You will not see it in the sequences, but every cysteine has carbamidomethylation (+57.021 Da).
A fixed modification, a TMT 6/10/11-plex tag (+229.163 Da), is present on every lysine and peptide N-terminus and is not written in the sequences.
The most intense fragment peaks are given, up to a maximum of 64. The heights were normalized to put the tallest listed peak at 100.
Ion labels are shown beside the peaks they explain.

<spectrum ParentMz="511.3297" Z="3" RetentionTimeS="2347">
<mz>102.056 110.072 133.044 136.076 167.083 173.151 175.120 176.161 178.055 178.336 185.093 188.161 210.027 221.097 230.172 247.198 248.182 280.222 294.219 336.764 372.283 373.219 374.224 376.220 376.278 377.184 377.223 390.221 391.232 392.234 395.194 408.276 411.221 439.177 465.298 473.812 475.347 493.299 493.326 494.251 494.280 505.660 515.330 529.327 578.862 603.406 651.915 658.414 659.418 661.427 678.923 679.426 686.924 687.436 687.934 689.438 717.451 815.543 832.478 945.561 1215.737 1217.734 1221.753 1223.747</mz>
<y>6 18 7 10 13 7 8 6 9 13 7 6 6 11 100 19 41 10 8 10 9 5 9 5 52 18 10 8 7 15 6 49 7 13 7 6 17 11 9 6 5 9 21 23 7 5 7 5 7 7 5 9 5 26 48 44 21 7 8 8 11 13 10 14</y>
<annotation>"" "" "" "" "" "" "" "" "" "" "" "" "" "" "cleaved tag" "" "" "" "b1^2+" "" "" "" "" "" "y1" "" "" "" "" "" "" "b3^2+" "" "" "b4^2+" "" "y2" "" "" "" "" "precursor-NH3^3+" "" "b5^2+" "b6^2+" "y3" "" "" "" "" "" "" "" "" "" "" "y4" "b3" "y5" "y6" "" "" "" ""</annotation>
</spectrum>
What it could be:
1. KIDNQVK - 0.99
Mods: only the fixed ones | Mass error: -1.9 ppm | Intensity explained: 35% | Bonds covered: 6 of 6 | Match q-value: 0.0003 | Stretches of unproven order: none

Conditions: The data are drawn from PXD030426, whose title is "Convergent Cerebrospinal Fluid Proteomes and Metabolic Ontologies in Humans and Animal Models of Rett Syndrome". The study's record names Homo sapiens and Rattus norvegicus. Digest: trypsin. These are HCD spectra acquired on Orbitrap Fusion Lumos.